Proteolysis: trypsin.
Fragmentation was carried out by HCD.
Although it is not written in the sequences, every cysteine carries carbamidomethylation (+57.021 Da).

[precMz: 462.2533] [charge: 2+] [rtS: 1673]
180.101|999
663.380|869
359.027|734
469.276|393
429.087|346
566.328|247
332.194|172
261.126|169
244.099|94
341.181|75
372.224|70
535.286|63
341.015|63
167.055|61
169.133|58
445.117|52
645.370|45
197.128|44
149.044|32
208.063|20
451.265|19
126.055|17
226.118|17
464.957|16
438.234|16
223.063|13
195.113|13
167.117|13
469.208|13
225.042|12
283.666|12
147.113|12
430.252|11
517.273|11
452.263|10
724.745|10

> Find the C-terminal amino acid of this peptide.
K = lysine.

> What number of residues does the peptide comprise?
Residues: 8.

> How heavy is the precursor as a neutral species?
Using (m/z − 1.00728) × 2, the mass is 922.492 Da.

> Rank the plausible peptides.
LM(ox)PPPPQK (very high)

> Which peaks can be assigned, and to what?
  663.38 y6
  469.28 y4
  566.33 y5
  332.19 y6++
  261.13 b2
  372.22 y3
  197.13 b2-CH4SO
  451.27 y4-H2O
  226.12 int(PQ)
  195.11 int(PP)
  167.12 int(PP-CO)
  283.67 y5++
  147.11 y1
  430.25 p-CH4SO++
  517.27 int(PPPPQ)

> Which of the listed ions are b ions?
b2.